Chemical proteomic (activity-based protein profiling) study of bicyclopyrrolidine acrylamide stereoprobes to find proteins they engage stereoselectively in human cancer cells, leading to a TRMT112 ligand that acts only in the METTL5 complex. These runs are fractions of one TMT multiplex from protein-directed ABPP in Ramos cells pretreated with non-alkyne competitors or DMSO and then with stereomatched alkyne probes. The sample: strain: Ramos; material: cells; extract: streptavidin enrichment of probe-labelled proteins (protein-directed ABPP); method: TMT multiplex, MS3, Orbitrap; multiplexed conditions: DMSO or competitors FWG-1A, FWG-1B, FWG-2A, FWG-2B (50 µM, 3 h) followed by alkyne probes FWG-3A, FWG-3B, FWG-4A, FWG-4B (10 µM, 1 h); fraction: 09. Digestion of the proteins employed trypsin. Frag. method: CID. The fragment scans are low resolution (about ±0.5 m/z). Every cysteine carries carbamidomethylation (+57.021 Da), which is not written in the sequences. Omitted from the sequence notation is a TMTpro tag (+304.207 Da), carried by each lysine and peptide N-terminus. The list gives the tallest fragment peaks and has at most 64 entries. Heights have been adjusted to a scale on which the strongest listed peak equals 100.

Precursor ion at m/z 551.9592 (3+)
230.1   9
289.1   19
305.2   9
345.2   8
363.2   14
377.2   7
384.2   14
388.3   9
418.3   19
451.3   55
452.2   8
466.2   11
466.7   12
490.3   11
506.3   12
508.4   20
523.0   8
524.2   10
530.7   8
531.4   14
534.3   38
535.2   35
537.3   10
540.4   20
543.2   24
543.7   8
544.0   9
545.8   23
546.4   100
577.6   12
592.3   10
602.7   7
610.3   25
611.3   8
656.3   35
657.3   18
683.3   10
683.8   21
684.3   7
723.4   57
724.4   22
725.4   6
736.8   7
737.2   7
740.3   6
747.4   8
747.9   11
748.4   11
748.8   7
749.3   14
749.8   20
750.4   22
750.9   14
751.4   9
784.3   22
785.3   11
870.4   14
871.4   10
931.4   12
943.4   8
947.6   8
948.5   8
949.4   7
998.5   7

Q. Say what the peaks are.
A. {"y2 +NR": 289.1, "y3 +E": 418.3, "y5 +TH": 656.3, "y6 +Q": 784.3, "y7 +F": 931.4, "y7++": 466.7, "y8++ +L": 523.0, "b3 +GFT": 610.3, "b4 +L": 723.4, "b5 +F": 870.4, "b6 +Q": 998.5, "b9++ +THE": 683.3, "b10++ +N": 740.3, "y4-H2O": 537.3, "b3-H2O": 592.3, "b3 M+1": 611.3, "y5 M+1": 657.3, "b4 M+1": 724.4, "y6 M+1": 785.3, "b5 M+1": 871.4}

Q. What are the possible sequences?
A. GFTLFQTHENR, 0.99

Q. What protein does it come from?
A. Dual specificity protein kinase CLK3 (CLK3, P49761), residues 370 to 380.

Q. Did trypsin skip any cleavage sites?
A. Count: 0.

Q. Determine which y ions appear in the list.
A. y2, y3, y5, y6, y7 and y8.

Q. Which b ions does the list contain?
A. b3, b4, b5, b6, b9 and b10.